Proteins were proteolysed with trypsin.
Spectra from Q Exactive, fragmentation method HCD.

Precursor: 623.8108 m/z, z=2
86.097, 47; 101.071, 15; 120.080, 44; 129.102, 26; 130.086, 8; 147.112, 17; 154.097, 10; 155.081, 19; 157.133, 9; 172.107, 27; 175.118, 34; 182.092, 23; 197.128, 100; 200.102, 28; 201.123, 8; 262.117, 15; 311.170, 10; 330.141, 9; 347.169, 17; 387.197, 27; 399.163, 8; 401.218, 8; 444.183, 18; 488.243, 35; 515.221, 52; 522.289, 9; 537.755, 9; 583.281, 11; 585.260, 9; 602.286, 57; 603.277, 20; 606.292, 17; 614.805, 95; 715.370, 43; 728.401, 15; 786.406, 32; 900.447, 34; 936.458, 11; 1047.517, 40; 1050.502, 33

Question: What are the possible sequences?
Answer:
* QAFNAINTPDR, probability 99%

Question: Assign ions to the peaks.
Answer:
614.805	prec-H2O(2+)
602.286	y5
515.221	b5-NH3
86.097	immonium L/I
120.080	immonium F
715.370	y6
1047.517	y9
488.243	y4
175.118	y1
900.447	y8
786.406	y7
200.102	b2
172.107	a2
387.197	y3
182.092	b2-H2O
444.183	b4-NH3
347.169	b3
262.117	int. FN
101.071	a1
330.141	b3-NH3
585.260	y5-NH3

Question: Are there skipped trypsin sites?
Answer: None present.

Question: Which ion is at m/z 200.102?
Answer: Identity of m/z 200.102: b2 - the first 2 residues (QA), charge 1+.

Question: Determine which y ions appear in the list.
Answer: y1, y3, y4, y5, y6, y7, y8 and y9.